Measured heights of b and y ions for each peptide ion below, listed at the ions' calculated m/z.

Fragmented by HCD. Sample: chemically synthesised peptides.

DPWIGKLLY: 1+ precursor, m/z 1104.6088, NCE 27
810.451=100 = b7+ / 989.582=96 = y8+ / 923.535=84 = b8+ / 399.166=74 = b3+ / 593.366=48 = y5+ / 512.250=42 = b4+
697.367=32 = b6+ / 706.450=23 = y6+ / 569.272=21 = b5+ / 536.344=14 = y4+ / 892.529=12 = y7+ / 213.087=4 = b2+
408.249=2 = y3+ / 182.081=1 = y1+

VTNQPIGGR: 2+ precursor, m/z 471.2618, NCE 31
499.299=100 = y5+ / 741.400=31 = y7+ / 627.357=11 = y6+ / 201.123=11 = b2+ / 289.162=10 = y3+ / 842.448=9 = y8+
402.246=5 = y4+ / 443.225=4 = b4+ / 315.166=3 = b3+ / 175.119=3 = y1+ / 250.153=3 = y5++ / 232.140=2 = y2+
314.182=1 = y6++ / 421.728=1 = y8++ / 371.204=1 = y7++

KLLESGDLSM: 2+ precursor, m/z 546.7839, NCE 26
856.477=100 = b8+ / 150.058=89 = y1+ / 237.090=85 = y2+ / 943.509=82 = b9+ / 743.393=37 = b7+ / 472.258=22 = b9++
484.313=11 = b4+ / 355.270=7 = b3+ / 609.255=6 = y6+ / 571.345=5 = b5+ / 738.297=4 = y7+ / 428.742=4 = b8++
350.174=3 = y3+ / 242.186=3 = b2+ / 628.366=2 = b6+ / 851.382=2 = y8+ / 522.223=2 = y5+ / 372.200=2 = b7++

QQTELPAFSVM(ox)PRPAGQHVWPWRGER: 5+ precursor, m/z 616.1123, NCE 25
770.388=100 = y19+++ / 721.366=60 = y18+++ / 794.068=52 = y20+++ / 826.418=51 = y21+++ / 600.299=33 = b5+ / 610.320=30 = y15+++
692.355=24 = y17+++ / 659.332=21 = y16+++ / 257.124=14 = b2+ / 487.215=11 = b4+ / 611.815=10 = y9++ / 768.389=10 = b7+
543.286=10 = y8++ / 493.751=8 = y7++ / 751.377=6 = b13++ / 175.119=5 = y1+ / 788.400=5 = y13++ / 408.212=5 = y9+++
864.113=4 = y22+++ / 358.172=3 = b3+ / 400.712=2 = y6++ / 450.899=1 = y10+++

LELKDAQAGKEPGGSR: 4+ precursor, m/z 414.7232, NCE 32
473.247=100 = y5+ / 237.127=31 = y5++ / 602.289=23 = y6+ / 376.194=21 = y4+ / 586.786=21 = y12++ / 175.119=15 = y1+
243.134=15 = b2+ / 650.834=14 = y13++ / 787.406=11 = y8+ / 429.725=9 = y9++ / 858.443=8 = y9+ / 529.273=6 = y11++
471.920=5 = y14+++ / 319.172=5 = y3+ / 394.206=4 = y8++